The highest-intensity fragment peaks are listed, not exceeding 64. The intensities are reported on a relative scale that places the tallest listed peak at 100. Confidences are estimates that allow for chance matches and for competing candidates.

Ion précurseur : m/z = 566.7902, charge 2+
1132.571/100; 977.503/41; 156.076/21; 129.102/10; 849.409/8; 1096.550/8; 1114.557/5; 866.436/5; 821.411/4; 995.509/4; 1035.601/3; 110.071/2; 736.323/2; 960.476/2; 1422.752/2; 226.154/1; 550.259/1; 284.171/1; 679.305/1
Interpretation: RTYEEGLKH - 99%
Chemical formula: C49H77N15O16 | Theoretical neutral mass: 1131.5673 Da | Precursor mass error: -1.3 ppm | Intensity explained: 83% | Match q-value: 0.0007 | Protein match: Stress-induced-phosphoprotein 1 (STIP1, P31948) | Protein positions: 93-101 | Protein's organism: Homo sapiens | Order taken from the database: R1-E4
Marked peaks:
110.07 immonium H
156.08 y1
284.17 y2
550.26 b4
679.31 b5
736.32 b6
821.41 a7
849.41 b7
960.48 b8-17
977.50 b8
1132.57 precursor

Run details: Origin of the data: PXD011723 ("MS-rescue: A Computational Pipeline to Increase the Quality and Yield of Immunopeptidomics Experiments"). Sample origin: Homo sapiens. The spectra come from peptides that were not subjected to protease digestion. Instrument used: Orbitrap Fusion Lumos.